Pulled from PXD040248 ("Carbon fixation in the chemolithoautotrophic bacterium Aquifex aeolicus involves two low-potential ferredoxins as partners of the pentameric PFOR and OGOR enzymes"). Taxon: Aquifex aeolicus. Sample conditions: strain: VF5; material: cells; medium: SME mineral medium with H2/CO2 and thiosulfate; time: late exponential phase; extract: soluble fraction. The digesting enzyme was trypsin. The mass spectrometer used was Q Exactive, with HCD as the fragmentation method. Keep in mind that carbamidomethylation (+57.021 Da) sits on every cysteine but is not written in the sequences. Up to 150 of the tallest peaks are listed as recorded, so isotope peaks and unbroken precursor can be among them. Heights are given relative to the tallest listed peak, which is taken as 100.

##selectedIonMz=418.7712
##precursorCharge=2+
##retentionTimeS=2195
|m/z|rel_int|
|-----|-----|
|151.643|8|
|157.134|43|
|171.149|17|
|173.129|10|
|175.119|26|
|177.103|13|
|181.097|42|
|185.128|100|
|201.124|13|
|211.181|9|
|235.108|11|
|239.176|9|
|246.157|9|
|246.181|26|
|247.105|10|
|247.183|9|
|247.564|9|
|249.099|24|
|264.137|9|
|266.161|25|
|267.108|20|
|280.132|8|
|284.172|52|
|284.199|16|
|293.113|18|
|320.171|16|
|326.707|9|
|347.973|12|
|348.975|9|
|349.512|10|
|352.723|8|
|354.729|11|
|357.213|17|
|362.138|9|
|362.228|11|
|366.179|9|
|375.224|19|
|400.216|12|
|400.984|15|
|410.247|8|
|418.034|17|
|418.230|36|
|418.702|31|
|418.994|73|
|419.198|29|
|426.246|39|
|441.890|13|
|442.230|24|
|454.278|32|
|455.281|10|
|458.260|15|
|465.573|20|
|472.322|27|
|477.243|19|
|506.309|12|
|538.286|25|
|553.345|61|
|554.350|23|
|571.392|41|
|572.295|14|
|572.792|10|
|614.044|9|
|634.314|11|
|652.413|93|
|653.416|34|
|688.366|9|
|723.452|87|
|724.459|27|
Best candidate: IAVVGIHK
Confidence: very strong
Other candidates: nothing close
Modified residues: none
Precursor error: -0.2 ppm
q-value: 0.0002
Source protein: Sulfur oxygenase reductase (sor, O66762)
Residues: 179-186
Precursor neutral mass: 835.528 Da
Marked peaks:
284.172	y2
454.278	y4
553.345	y5
652.413	y6
326.707	y6++
723.452	y7
362.228	y7++
185.128	b2
284.199	b3
266.161	y2-H2O
157.134	a2
455.281	y4 isotope
554.350	y5 isotope
653.416	y6 isotope
724.459	y7 isotope